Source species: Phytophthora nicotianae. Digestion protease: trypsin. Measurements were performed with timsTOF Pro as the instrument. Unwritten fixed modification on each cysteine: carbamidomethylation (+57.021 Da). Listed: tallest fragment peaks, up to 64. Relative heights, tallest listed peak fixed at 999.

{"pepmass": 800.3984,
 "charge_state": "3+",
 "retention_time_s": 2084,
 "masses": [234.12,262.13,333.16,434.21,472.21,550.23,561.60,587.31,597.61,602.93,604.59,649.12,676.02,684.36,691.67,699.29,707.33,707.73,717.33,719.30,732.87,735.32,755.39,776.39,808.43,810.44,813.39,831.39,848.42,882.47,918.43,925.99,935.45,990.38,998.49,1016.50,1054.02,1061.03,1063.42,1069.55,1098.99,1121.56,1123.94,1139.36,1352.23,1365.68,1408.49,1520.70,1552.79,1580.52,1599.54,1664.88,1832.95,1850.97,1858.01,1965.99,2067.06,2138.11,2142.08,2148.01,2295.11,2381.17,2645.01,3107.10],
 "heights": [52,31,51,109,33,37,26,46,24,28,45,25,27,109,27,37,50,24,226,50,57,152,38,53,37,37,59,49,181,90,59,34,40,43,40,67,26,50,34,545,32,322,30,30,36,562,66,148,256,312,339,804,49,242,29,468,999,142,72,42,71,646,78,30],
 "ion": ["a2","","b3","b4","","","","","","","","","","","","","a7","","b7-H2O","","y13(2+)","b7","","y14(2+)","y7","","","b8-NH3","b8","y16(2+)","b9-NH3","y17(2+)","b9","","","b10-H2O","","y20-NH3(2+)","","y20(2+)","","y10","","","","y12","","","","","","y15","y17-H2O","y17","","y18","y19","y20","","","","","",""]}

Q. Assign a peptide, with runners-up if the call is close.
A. {"NFATDSVLSVPFPTDGYVADKR": "99%"}

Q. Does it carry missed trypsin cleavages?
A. 1 altogether: after K21.

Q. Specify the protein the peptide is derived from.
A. Uncharacterized protein (AM587_10009987, A0A0W8BWV4), residues 376 to 397; it is shared, with other genes numbering 5.

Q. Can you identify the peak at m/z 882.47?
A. m/z 882.47 is y16(2+): the last 16 residues (VLSVPFPTDGYVADKR), charge 2+.